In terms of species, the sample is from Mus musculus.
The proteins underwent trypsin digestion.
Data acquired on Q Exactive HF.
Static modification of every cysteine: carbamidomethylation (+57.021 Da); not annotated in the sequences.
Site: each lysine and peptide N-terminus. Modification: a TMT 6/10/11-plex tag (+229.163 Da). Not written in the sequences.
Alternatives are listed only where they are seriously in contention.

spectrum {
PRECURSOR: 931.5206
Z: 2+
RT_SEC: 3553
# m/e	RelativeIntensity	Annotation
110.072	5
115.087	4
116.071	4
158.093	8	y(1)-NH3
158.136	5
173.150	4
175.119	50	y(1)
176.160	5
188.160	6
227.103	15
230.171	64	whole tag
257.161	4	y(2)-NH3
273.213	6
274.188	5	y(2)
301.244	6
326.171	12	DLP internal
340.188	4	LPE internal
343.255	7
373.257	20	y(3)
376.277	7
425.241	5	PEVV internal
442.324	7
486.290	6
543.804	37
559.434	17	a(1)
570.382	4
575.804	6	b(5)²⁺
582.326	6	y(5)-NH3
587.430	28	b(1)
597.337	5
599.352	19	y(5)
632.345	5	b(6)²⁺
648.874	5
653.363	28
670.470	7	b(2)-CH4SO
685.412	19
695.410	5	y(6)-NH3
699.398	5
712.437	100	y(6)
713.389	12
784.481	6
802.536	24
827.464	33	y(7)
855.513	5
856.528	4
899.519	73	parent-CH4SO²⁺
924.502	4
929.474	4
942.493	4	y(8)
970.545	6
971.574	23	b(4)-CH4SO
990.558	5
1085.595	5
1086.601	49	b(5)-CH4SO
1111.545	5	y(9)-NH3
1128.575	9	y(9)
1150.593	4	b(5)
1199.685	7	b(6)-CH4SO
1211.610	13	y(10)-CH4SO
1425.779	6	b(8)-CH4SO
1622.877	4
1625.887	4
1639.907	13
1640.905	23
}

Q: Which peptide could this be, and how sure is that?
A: KM[Oxidation]WDDLPEVVR
Certainty: very high, 99%

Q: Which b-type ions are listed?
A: b1, b5 and b6.

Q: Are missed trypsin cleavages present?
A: 1 in total, after K1.